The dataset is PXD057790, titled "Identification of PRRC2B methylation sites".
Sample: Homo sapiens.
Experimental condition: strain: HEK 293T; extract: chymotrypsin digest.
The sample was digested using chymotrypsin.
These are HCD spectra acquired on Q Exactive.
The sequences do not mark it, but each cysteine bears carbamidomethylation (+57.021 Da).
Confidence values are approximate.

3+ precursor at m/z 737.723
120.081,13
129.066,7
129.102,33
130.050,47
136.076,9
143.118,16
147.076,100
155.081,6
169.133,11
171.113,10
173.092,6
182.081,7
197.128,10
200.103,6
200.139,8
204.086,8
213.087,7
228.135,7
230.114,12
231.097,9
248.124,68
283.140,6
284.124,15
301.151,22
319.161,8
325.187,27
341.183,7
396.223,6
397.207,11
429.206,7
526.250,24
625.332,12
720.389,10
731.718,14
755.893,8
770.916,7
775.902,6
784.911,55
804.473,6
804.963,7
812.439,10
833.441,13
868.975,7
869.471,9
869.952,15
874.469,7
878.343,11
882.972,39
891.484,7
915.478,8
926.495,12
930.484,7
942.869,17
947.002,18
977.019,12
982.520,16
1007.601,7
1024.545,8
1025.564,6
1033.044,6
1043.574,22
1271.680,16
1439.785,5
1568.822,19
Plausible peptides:
1. GLSTGEKEKLPGELEPVQATQ, probability 0.99
Mods: none
Elemental formula: C95H159N25O35
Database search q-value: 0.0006
Species: Homo sapiens
Cleavage: one end was not made by the enzyme
Interpreted peaks: y1-H2O (129.066), y1-NH3 (130.050), a2 (143.118), y1 (147.076), internal-PG (155.081), internal-PV-CO (169.133), b2 (171.113), internal-AT (173.092), internal-PV (197.128), internal-QA (200.103), internal-VQ-CO (200.139), internal-VQ (228.135), y2-H2O (230.114), y2-NH3 (231.097), y2 (248.124), internal-PGE (284.124), y3-H2O (301.151), y3 (319.161), internal-PVQ (325.187), b4-H2O (341.183), internal-PVQA (396.223), internal-LPGE (397.207), y4-H2O (429.206), internal-PGELE (526.250), y6-H2O (625.332), b14(2+) (720.389), precursor-H2O(3+) (731.718), b15-H2O(2+) (775.902), b15(2+) (784.911), b16(2+) (833.441), b17(2+) (882.972), b9 (930.484), b18(2+) (947.002), b19(2+) (982.520), b10-H2O (1025.564), b20(2+) (1033.044), b10 (1043.574), b14 (1439.785), b15 (1568.822)